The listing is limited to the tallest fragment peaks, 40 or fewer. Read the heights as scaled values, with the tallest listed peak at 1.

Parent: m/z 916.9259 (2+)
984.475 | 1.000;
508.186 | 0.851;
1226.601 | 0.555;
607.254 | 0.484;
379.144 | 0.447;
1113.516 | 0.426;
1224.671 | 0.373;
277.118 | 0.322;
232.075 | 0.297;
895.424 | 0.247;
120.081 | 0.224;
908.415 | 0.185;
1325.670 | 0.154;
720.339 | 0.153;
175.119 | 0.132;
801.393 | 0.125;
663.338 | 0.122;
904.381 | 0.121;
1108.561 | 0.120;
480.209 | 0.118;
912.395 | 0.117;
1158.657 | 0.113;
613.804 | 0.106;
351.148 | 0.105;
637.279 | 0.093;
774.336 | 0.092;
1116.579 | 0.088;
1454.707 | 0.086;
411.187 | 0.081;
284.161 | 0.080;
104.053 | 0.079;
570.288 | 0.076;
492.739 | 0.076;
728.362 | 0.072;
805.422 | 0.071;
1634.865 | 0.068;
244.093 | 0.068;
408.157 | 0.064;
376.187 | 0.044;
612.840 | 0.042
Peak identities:
mz,ion
175.119,y1 +R
637.279,y5
774.336,y6 +H
984.475,y8 +PL
492.739,y8^2+
1113.516,y9 +E
1226.601,y10 +L
613.804,y10^2+
1325.670,y11 +V
663.338,y11^2+
1454.707,y12 +E
801.393,y13^2+ +F
232.075,b2 +[+43.0058]-GM
379.144,b3 +F
508.186,b4 +E
607.254,b5 +V
720.339,b6 +L
351.148,a3
908.415,parent-17^2+
277.118,int(FE)
376.187,int(FEV)
408.157,int(MFE)
104.053,M immonium
120.081,F immonium
Match: [+43.0058]-GMFEVLEPLHAMMER
Estimated confidence: very high, 99%
Modified residues: carbamylation on the N-terminus | Formula: C79H125N21O23S3 | Theoretical neutral mass: 1831.8419 Da | Precursor mass error: -2.6 ppm | Matched intensity: 77% | Bonds covered: 9 of 14 | Organism: Homo sapiens | Observed mass: 1831.837 Da | Residues whose order the peaks leave open: G1-M2, P8-L9, A11-E14

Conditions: Origin (species): Homo sapiens. Sample conditions: material: cells; strain: 143B.TK- and its rho0 derivative (mixed); method: SILAC labelling, Q Exactive; silac mix: rho0 cells versus parental 143B.TK- cells. The sample was digested using trypsin. Fragmentation used: HCD.